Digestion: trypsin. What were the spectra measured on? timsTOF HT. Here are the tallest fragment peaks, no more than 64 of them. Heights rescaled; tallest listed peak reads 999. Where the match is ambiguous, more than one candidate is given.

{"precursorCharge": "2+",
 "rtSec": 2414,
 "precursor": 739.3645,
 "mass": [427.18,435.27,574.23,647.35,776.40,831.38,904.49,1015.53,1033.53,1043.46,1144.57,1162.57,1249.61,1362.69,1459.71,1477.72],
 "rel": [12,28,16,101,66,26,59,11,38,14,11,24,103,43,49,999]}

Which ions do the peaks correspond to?
precursor	1477.72
y10	1249.61
y5	647.35
y6	776.40
y7	904.49
y11	1362.69
y8	1033.53
y3	435.27
b7	831.38
y9	1162.57
b5	574.23
b9	1043.46
b4-H2O	427.18
y8-H2O	1015.53
y9-H2O	1144.57

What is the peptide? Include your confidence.
DLSEEKEPDIFR (0.99)

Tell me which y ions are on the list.
y3, y5, y6, y7, y8, y9, y10 and y11.

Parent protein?
Phosphoenolpyruvate carboxykinase (ATP) (pckA, A0A3M7TBK3), residues 286 to 297.